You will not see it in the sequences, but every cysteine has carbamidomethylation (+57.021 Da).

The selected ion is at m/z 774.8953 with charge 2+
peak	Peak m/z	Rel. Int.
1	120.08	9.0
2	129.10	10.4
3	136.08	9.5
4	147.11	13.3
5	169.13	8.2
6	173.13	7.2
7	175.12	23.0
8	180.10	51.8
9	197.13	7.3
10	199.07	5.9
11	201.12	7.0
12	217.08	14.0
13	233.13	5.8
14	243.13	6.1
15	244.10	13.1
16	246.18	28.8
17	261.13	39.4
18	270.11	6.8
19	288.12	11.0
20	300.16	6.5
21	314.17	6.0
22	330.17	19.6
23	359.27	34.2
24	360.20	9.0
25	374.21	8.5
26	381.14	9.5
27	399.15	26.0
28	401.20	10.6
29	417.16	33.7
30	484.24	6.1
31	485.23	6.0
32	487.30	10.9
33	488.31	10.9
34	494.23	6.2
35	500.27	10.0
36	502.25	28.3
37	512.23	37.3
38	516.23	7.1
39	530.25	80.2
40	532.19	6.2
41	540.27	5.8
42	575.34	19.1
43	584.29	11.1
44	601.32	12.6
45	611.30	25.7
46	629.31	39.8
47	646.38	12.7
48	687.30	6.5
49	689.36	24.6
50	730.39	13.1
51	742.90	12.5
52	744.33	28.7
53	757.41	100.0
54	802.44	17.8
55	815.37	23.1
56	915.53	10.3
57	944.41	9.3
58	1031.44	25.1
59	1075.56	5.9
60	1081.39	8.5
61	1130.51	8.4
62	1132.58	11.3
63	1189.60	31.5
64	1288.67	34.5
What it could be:
#1 LM(+15.99)VGGCLLSDLAQR (99%)
Mods: oxidation on M2 | Molecular formula: C64H113N19O21S2 | Theoretical neutral mass: 1547.7800 Da | Precursor error: -2.5 ppm | Cleavages seen: 10 of 13 | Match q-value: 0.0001 | Residues whose order the peaks leave open: L1-M2, S9-D10, A12-Q13
Interpreted peaks:
- y1 +R, 175.12
- y3 +AQ, 374.21
- y4 +L, 487.30
- y6 +SD, 689.36
- y7 +L, 802.44
- y8 +L, 915.53
- y9 +C, 1075.56
- y10 +G, 1132.58
- y11 +G, 1189.60
- y12 +V, 1288.67
- b2 +LM(+15.99), 261.13
- b3 +V, 360.20
- b2-CH4SO, 197.13
- a2, 233.13
- precursor-CH4SO++, 742.90
- int(DLA), 300.16
Probable second peptide in the scan: METTQGDCSALVSEAGSYFDR/3 at m/z 775.33, with y6 744.33, y7 815.37, y8 944.41, y9 1031.44, y10 1130.51

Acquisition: Conditions of this sample: organism: Synechococcus; treatment: cyanophage infection. The enzyme used for digestion was trypsin. Acquired on Q Exactive with HCD.